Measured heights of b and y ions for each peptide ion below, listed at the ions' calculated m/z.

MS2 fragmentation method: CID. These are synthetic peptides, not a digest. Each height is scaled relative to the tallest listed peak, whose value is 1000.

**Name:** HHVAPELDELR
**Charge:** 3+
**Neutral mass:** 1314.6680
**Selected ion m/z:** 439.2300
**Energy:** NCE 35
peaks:
138.0662   1 (b2²⁺); 175.1190   115 (y1); 187.6004   10 (b3²⁺); 209.1264   34 (y3²⁺); 223.1190   130 (b4²⁺); 266.6399   41 (y4²⁺); 271.6453   56 (b5²⁺); 275.1251   147 (b2)
288.2030   424 (y2); 323.1819   436 (y5²⁺); 336.1666   932 (b6²⁺); 374.1935   137 (b3); 387.7032   16 (y6²⁺); 392.7086   633 (b7²⁺); 417.2456   349 (y3); 445.2306   817 (b4)
450.2221   168 (b8²⁺); 471.7482   87 (y8²⁺); 514.7434   135 (b9²⁺); 521.2824   11 (y9²⁺); 532.2725   1000 (y4); 542.2834   5 (b5); 571.2855   35 (b10²⁺); 645.3566   997 (y5)
671.3260   477 (b6); 774.3992   199 (y6); 784.4100   28 (b7); 871.4520   91 (y7); 899.4370   4 (b8); 1028.4796   3 (b9)

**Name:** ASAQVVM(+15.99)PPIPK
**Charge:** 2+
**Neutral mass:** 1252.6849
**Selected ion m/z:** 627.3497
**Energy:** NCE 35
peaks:
230.1135   6 (b3); 244.1656   233 (y2); 357.2496   6 (y3); 358.1721   83 (b4); 399.2331   10 (y7²⁺); 454.3024   9 (y4); 457.2405   303 (b5); 512.7966   125 (y9²⁺)
548.3152   183 (y10²⁺); 551.3552   550 (y5); 556.3090   159 (b6); 591.8312   30 (y11²⁺); 698.3906   365 (y6); 703.3444   366 (b7); 797.4590   1000 (y7); 800.3971   20 (b8)
896.5274   333 (y8); 897.4499   112 (b9); 1010.5339   582 (b10); 1024.5859   30 (y9); 1095.6230   4 (y10); 1107.5867   6 (b11); 1182.6552   1 (y11)

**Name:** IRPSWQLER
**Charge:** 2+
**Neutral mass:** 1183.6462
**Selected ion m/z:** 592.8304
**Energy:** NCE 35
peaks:
175.1190   106 (y1); 270.1924   196 (b2); 273.1557   10 (y4²⁺); 304.1616   29 (y2); 320.6819   22 (b5²⁺); 366.1954   28 (y5²⁺); 367.2452   12 (b3); 384.7112   43 (b6²⁺)
417.2456   46 (y3); 441.2532   13 (b7²⁺); 454.2773   65 (b4); 458.2378   111 (y7²⁺); 505.7745   84 (b8²⁺); 536.2883   83 (y8²⁺); 545.3042   61 (y4); 640.3566   36 (b5)
731.3835   51 (y5); 768.4152   107 (b6); 818.4155   37 (y6); 881.4992   97 (b7); 915.4683   1000 (y7); 1010.5418   541 (b8)

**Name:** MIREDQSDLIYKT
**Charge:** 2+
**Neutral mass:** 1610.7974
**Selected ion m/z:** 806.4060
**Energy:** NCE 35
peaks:
245.1318   3 (b2); 248.1605   33 (y2); 376.7131   1 (y6²⁺); 387.1842   2 (b6²⁺); 401.2329   27 (b3); 411.2238   87 (y3); 430.7002   1 (b7²⁺); 488.2137   26 (b8²⁺)
524.3079   29 (y4); 530.2755   29 (b4); 541.7719   3 (y9²⁺); 544.7557   69 (b9²⁺); 601.2977   26 (b10²⁺); 606.2932   1 (y10²⁺); 637.3920   150 (y5); 645.3025   212 (b5)
682.8294   28 (b11²⁺); 684.3437   12 (y11²⁺); 740.8857   4 (y12²⁺); 746.8768   41 (b12²⁺); 752.4189   16 (y6); 773.3610   51 (b6); 839.4509   15 (y7); 860.3931   19 (b7)
967.5095   95 (y8); 975.4200   413 (b8); 1082.5364   13 (y9); 1088.5040   307 (b9); 1201.5881   1000 (b10); 1211.5790   15 (y10); 1364.6515   588 (b11); 1367.6802   6 (y11)
1480.7642   1 (y12); 1492.7465   6 (b12)

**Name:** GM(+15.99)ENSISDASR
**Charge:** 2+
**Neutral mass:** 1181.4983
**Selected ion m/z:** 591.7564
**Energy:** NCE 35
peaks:
175.1190   17 (y1); 205.0641   99 (b2); 262.1510   113 (y2); 268.1272   4 (y5²⁺); 333.1881   118 (y3); 334.1067   81 (b3); 368.1852   2 (y7²⁺); 425.2067   2 (y8²⁺)
448.1497   259 (b4); 448.2150   259 (y4); 535.1817   1000 (b5); 535.2471   1000 (y5); 563.2457   29 (y10²⁺); 648.2657   459 (b6); 648.3311   459 (y6); 735.2978   299 (b7)
735.3632   299 (y7); 849.4061   210 (y8); 850.3247   109 (b8); 921.3618   47 (b9); 978.4487   346 (y9); 1008.3939   35 (b10)

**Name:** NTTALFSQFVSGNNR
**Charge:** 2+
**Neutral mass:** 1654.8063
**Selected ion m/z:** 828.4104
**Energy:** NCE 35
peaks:
289.1619   31 (y2); 317.1456   1 (b3); 388.1827   25 (b4); 397.2012   3 (y7²⁺); 403.2048   46 (y3); 460.2263   389 (y4); 461.2305   33 (y8²⁺); 501.2667   57 (b5)
547.2583   1000 (y5); 578.2807   2 (y10²⁺); 634.8228   41 (y11²⁺); 646.3267   286 (y6); 648.3351   106 (b6); 670.3413   24 (y12²⁺); 735.3672   78 (b7); 771.3890   32 (y14²⁺)
793.3951   289 (y7); 863.4258   91 (b8); 921.4537   126 (y8); 1008.4857   453 (y9); 1010.4942   165 (b9); 1109.5626   560 (b10); 1155.5542   338 (y10); 1196.5946   317 (b11)
1253.6161   31 (b12); 1268.6382   179 (y11); 1339.6753   62 (y12); 1367.6591   65 (b13); 1440.7230   15 (y13); 1481.7019   28 (b14)

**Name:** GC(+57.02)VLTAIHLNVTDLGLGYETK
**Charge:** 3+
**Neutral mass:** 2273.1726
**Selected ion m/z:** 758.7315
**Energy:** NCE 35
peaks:
218.0594   35 (b2); 248.1605   29 (y2); 317.1278   159 (b3); 355.6896   5 (y6²⁺); 377.2031   50 (y3); 384.2003   2 (y7²⁺); 426.7234   14 (b8²⁺); 430.2119   82 (b4)
483.2655   8 (b9²⁺); 498.2558   12 (y9²⁺); 531.2595   90 (b5); 540.2664   323 (y4); 540.2869   323 (b10²⁺); 548.7797   47 (y10²⁺); 589.8212   403 (b11²⁺); 597.2878   726 (y5)
598.3139   157 (y11²⁺); 602.2966   73 (b6); 640.3450   171 (b12²⁺); 655.3353   37 (y12²⁺); 697.8585   433 (b13²⁺); 710.3719   279 (y6); 711.8774   85 (y13²⁺); 715.3807   121 (b7)
767.3934   606 (y7); 780.4069   203 (y14²⁺); 782.9113   369 (b15²⁺); 836.9489   328 (y15²⁺); 839.4532   720 (b16²⁺); 852.4396   43 (b8); 872.4674   390 (y16²⁺); 880.4775   208 (y8)
922.9913   1000 (y17²⁺); 965.5237   75 (b9); 995.5044   213 (y9); 1079.5667   78 (b10); 1096.5521   423 (y10); 1178.6350   91 (b11); 1195.6205   70 (y11); 1279.6827   13 (b12)
1309.6635   15 (y12); 1394.7097   21 (b13); 1422.7474   8 (y13); 1559.8064   1 (y14); 1564.8152   4 (b15)

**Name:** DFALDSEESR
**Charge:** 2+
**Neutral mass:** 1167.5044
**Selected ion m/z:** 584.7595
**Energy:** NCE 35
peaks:
175.1190   26 (y1); 262.1510   61 (y2); 263.1026   355 (b2); 304.1377   3 (y5²⁺); 334.1397   597 (b3); 361.6512   2 (y6²⁺); 391.1936   94 (y3); 418.1932   8 (y7²⁺)
447.2238   305 (b4); 453.7118   122 (y8²⁺); 520.2361   104 (y4); 527.2460   28 (y9²⁺); 562.2507   191 (b5); 607.2682   255 (y5); 649.2828   52 (b6); 722.2952   1000 (y6)
778.3254   52 (b7); 835.3792   541 (y7); 906.4163   558 (y8); 907.3680   163 (b8); 994.4000   30 (b9)

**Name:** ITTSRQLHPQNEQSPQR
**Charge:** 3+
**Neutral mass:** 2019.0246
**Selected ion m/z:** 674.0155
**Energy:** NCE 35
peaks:
200.6188   2 (y3²⁺); 215.1390   6 (b2); 244.1348   4 (y4²⁺); 280.1635   1 (b5²⁺); 303.1775   5 (y2); 308.1641   1 (y5²⁺); 316.1867   1 (b3); 344.1928   4 (b6²⁺)
400.2303   55 (y3); 429.7068   4 (y7²⁺); 469.2643   153 (b8²⁺); 487.2623   70 (y4); 493.7361   14 (y8²⁺); 517.7907   17 (b9²⁺); 542.2625   1000 (y9²⁺); 559.3198   36 (b5)
581.8200   87 (b10²⁺); 610.7920   61 (y10²⁺); 615.3209   114 (y5); 638.8415   37 (b11²⁺); 687.3784   23 (b6); 703.3628   59 (b12²⁺); 731.3633   6 (y12²⁺); 744.3635   66 (y6)
767.3920   54 (b13²⁺); 800.4625   159 (b7); 809.4139   13 (y13²⁺); 810.9081   55 (b14²⁺); 852.9299   31 (y14²⁺); 858.4064   309 (y7); 859.4344   94 (b15²⁺); 937.5214   909 (b8)
986.4650   56 (y8); 1034.5741   2 (b9); 1083.5178   225 (y9); 1162.6327   5 (b10); 1220.5767   7 (y10); 1405.7183   1 (b12); 1533.7769   1 (b13); 1620.8088   1 (b14)